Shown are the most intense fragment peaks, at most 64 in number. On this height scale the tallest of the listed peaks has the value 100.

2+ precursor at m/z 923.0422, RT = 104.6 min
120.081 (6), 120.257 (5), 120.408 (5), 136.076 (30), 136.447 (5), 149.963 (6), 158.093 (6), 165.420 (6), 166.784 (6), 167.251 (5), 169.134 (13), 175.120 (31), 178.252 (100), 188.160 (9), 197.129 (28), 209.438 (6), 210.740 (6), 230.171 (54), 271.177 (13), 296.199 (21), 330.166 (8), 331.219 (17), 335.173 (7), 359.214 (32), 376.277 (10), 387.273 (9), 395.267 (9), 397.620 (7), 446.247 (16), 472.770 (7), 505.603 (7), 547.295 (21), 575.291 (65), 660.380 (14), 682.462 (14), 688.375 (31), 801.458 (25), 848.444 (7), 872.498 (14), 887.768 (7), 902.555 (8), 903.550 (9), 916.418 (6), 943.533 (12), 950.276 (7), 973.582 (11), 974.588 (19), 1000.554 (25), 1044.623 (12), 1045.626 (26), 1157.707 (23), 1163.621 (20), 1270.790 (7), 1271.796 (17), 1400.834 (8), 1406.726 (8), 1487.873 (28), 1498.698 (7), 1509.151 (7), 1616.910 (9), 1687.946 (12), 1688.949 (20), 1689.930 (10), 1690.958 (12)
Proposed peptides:
  [+229.1629]-ESEILAAGYPVVVIR (99%)
PTMs: a TMT 6/10/11-plex tag on the N-terminus; Formula: C82[13C]4H142N19[15N]O24; Monoisotopic mass: 1844.0610 Da; Precursor mass error: +4.8 ppm; Bonds covered: 11 of 14; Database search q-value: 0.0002; From protein: Efflux transporter, RND family, MFP subunit (Dhaf_3233, B8G1J9); Protein positions: 189-203; Organism: Desulfitobacterium hafniense; Residues whose order the peaks leave open: P10-V12, V13-I14
What each peak is: 175.12: y1+, 387.27: y3+, 682.46: y6+, 902.56: y8+, 973.58: y9+, 1044.62: y10+, 1157.71: y11+, 1270.79: y12+, 359.21: b1+, 446.25: b2+, 575.29: b3+, 688.38: b4+, 801.46: b5+, 872.50: b6+, 943.53: b7+, 1000.55: b8+, 1163.62: b9+, 158.09: y1-NH3+, 271.18: y2-NH3+, 331.22: a1+, 547.30: a3+, 660.38: a4+, 169.13: internal PV-CO, 197.13: internal PV, 296.20: internal PVV, 330.17: internal SEI, 395.27: internal PVVV, 136.08: Imm-Y, 230.17: intact tag

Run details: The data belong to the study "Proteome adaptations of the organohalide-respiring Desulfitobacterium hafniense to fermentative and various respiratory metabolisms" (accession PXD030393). The sample analysed here came from Desulfitobacterium hafniense DCB-2. Digestion was done with trypsin. Peptides were fragmented with HCD and the spectra were recorded on Orbitrap Fusion Lumos.